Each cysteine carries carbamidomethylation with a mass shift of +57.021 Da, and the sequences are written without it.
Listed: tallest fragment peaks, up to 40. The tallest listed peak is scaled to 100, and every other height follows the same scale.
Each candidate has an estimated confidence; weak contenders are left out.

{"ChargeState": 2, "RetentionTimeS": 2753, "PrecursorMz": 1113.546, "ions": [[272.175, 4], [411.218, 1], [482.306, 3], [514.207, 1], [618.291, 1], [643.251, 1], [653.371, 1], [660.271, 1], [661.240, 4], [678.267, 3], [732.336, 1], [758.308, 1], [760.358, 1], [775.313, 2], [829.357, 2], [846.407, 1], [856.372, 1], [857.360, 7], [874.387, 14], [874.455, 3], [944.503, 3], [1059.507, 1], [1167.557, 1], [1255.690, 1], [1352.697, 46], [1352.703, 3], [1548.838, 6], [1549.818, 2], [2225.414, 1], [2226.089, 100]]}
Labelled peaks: y_2 272.175; y_4 482.306; y_6 653.371; b_6-H2O 660.271; b_6-NH3 661.240; b_6 678.267; b_7-NH3 758.308; b_7 775.313; b_8-H2O 856.372; b_8-NH3 857.360; b_8 874.387; y_8 944.503; y_9 1059.507; b_11 1167.557; y_12 1352.697; y_14 1548.838
Rank 1: VDEYGNPVPPVDQYGNPIPR
Certainty: 0.90
Alternatives: none
Modifications: none
Elemental formula: C100H148N26O32
Share of listed intensity explained: 45%
Bonds covered: 8 of 19
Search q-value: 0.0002
Precursor neutral mass: 2225.077 Da
Stretches of unproven order: V1-N6, P9-V11, Q13-Y14, G15-N16, P17-I18, P19-R20

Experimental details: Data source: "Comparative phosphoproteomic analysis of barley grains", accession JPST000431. Experimental condition: organism: Hordeum vulgare; material: seed embryo; extract: phosphopeptide enrichment (HAMMOC). Digested with trypsin. For these measurements the instrument was TripleTOF 5600.